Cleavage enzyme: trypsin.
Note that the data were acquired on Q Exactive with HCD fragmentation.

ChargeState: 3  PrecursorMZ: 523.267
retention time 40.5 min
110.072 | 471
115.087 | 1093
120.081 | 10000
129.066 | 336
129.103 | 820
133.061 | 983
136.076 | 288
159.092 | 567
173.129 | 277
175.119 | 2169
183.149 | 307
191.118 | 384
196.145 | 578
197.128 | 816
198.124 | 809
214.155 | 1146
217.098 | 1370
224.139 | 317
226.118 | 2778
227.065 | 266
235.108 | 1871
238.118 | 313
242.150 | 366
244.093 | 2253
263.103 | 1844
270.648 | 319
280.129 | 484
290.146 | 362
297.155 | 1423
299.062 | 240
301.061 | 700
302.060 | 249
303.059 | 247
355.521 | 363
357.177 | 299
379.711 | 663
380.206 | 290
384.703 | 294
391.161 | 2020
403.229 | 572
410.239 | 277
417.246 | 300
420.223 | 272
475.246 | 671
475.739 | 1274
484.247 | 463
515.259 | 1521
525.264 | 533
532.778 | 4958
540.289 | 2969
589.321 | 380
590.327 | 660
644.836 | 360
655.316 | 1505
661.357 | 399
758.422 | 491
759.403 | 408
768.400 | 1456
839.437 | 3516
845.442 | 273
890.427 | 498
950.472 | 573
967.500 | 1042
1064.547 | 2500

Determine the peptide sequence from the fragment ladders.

The precursor, m/z 523.267 with charge state 3+, has neutral mass 1566.779 Da.

y series from the C-terminal end, starting value H2O + H+ (19.018):
y1 175.119: +156.101 = R
y2 290.146: +115.027 = D
y3 403.229: +113.083 = L/I
y4 540.289: +137.060 = H
y5 655.316: +115.027 = D
y6 768.400: +113.084 = L/I
y7 839.437: +71.037 = A
y8 967.500: +128.063 = Q
y9 1064.547: +97.047 = P
Interval from the last y ion to the full peptide (MH+): 503.24 = a gap of unknown composition

Take a proton (1.007) as the start and read the b series from the N-terminus:
b2 263.103: +262.096 = maybe D + F, or M + M; order not shown
b3 391.161: +128.058 = Q

Across the two ladders, b 391.161 to the complement of y 1064.547: 113.09 = L/I

Reading, N- to C-terminus: (262.096 Da)QLPQALDHLDR (unresolved stretches are given as masses). L is written for L/I.

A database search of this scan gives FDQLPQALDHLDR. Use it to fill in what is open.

262.096 = FD (calculated 262.095)
Its calculated mass is 1566.779 Da, and the precursor gives 1566.779.

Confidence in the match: 99%
Ions assigned: imm(F) 120.081, y_9(2+) 532.778, y_7 839.437, y_4 540.289, internal PQ 226.118, y_9 1064.547, internal DQ 244.093, y_1 175.119, b_3 391.161, a_2 235.108, b_2 263.103, y_5 655.316, y_6 768.400, internal PQA 297.155, y_8-NH3(2+) 475.739, internal QL-CO 214.155, y_8 967.500, internal PQ-CO 198.124, y_8-H2O(2+) 475.246, y_8-NH3 950.472, y_3 403.229, internal PQALD 525.264, imm(H) 110.072, y_8(2+) 484.247, y_10(2+) 589.321, internal QL 242.150, y_2 290.146, y_11-NH3(2+) 644.836, y_4(2+) 270.648, internal DQL 357.177, y_6(2+) 384.703, internal LPQA 410.239, y_7(2+) 420.223